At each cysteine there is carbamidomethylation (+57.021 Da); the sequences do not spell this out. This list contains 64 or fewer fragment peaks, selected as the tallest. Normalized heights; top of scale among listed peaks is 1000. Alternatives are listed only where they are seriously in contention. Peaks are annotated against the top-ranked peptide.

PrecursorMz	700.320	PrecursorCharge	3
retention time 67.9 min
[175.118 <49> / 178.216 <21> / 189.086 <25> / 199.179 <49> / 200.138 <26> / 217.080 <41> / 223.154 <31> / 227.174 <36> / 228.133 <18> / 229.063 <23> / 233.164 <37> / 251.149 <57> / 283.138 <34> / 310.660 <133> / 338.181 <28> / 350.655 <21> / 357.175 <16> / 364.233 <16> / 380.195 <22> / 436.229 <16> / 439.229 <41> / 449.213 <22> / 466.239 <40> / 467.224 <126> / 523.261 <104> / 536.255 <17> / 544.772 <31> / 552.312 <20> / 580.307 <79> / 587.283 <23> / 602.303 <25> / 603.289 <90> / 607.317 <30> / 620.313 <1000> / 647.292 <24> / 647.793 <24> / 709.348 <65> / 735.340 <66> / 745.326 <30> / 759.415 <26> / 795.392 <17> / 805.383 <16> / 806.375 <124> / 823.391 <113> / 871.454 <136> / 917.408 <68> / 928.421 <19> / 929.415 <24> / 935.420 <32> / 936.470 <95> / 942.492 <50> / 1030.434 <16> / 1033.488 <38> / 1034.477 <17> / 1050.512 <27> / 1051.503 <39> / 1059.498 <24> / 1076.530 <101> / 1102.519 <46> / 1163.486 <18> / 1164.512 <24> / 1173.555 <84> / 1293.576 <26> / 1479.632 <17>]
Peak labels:
175.12,y1
338.18,y2
466.24,y3
523.26,y4
620.31,y5
310.66,y5++
735.34,y6
806.38,y7
935.42,y8
1163.49,y10
217.08,b2
467.22,b4
580.31,b5
709.35,b6
823.39,b7
936.47,b8
1033.49,b9
1293.58,b11
647.29,b11++
1479.63,b13
603.29,y5-NH3
917.41,y8-H2O
449.21,b4-H2O
805.38,b7-H2O
189.09,a2
439.23,a4
552.31,a5
795.39,a7
200.14,int. NL-CO
223.15,int. LH-CO
228.13,int. NL
229.06,int. N[Ammonia-loss]M
251.15,int. LH
283.14,int. PGQ
357.18,int. IEN
364.23,int. LHI
380.20,int. ELH
647.79,b11++ isotope
Call: SELHIENLN[Ammonia-loss]MEADPGQYR
Probability correct: 70%
Close rivals: another sequence or form, probability 30%

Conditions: Sample from Homo sapiens. Experimental condition: material: retinal pigment epithelium, organelle-enriched fraction; clinical group: early AMD (Minnesota Grading System stage 2). The peptides result from digestion with trypsin. Acquisition instrument: Orbitrap Fusion Lumos.